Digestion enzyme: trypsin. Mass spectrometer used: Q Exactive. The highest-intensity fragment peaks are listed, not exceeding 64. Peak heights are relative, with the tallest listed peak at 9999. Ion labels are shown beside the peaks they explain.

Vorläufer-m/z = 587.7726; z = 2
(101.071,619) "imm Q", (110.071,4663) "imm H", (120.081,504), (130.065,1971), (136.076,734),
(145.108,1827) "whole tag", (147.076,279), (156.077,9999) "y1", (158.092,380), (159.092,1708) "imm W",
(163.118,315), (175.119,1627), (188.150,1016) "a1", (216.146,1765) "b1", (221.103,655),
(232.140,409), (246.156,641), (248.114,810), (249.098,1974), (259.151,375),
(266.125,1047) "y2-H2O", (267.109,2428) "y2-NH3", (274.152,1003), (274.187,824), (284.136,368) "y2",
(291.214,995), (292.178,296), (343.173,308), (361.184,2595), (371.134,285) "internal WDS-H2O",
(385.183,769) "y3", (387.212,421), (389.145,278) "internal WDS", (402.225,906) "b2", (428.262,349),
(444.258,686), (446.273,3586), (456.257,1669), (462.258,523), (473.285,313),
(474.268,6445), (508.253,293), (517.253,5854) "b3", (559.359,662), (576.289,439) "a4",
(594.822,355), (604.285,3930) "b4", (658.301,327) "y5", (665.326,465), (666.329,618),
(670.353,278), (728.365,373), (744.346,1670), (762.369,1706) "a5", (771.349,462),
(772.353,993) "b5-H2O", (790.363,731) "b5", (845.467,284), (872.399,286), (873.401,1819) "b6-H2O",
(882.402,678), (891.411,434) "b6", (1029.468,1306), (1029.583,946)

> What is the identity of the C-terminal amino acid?
That is histidine (H).

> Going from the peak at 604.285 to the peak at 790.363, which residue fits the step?
The spacing of 186.078 matches tryptophan (W), whose residue mass is 186.079.

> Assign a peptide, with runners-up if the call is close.
- [iTRAQ4plex]-AWDSWTQH (99%)

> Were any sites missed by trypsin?
No missed cleavages.

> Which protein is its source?
Sperm acrosome-associated protein 5 (Spaca5, A2AE20), residues 127 to 134.

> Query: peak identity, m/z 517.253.
At m/z 517.253: b3, corresponding to the first 3 residues (AWD), charge 1+.